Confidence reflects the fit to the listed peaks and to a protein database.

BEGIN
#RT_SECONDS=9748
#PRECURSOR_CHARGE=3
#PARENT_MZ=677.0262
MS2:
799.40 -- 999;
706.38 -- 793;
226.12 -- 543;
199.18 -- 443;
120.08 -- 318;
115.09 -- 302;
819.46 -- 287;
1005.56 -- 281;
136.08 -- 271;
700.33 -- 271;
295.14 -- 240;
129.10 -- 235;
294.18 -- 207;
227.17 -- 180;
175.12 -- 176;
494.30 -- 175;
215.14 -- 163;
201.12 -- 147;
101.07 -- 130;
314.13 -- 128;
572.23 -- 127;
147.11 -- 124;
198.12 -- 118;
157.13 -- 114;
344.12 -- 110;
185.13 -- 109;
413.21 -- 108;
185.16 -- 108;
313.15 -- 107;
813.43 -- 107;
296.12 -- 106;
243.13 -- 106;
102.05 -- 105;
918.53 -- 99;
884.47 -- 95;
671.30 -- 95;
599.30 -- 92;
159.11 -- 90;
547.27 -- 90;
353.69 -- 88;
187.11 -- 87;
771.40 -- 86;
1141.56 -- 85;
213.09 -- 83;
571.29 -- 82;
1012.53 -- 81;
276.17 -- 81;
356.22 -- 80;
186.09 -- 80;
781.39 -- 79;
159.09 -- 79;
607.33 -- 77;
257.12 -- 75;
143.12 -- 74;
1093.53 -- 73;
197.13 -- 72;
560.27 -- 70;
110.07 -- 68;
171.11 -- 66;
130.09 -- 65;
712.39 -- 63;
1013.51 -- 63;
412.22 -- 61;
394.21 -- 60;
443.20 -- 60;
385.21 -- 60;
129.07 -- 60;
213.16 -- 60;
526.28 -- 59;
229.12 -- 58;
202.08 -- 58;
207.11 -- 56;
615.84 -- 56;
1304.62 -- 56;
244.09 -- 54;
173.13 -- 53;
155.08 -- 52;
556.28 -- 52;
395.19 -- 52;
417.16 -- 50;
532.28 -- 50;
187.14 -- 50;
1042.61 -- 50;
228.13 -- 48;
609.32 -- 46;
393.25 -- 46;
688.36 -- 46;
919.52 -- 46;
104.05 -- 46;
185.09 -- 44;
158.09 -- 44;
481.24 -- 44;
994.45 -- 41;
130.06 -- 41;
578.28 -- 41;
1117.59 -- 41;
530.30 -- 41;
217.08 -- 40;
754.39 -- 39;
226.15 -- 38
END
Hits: {"LLEIANAYEQATLWHTR": "90%"}
Modifications: none
Calculated monoisotopic mass: 2028.0429 Da
Precursor error: +6.8 ppm
Explained intensity: 20%
Bond coverage: 12 of 16
Identified fragments: a2 at 199.18, imm. Y at 136.08, b2 at 227.17, y1 at 175.12, imm. Q at 101.07, y6 at 813.43, imm. E at 102.05, y7 at 884.47, y4 at 599.30, y9 at 1141.56, y9++ at 571.29, y8 at 1012.53, y2 at 276.17, b3 at 356.22, imm. W at 159.09, imm. H at 110.07, y5 at 712.39, y3++ at 207.11, y10 at 1304.62, y1-NH3 at 158.09

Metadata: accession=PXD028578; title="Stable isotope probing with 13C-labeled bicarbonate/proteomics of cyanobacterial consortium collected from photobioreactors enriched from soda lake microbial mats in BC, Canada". Species of origin: Phormidium sp. OSCR. The enzyme used for digestion was trypsin. MS/MS on Q Exactive, fragmentation by HCD.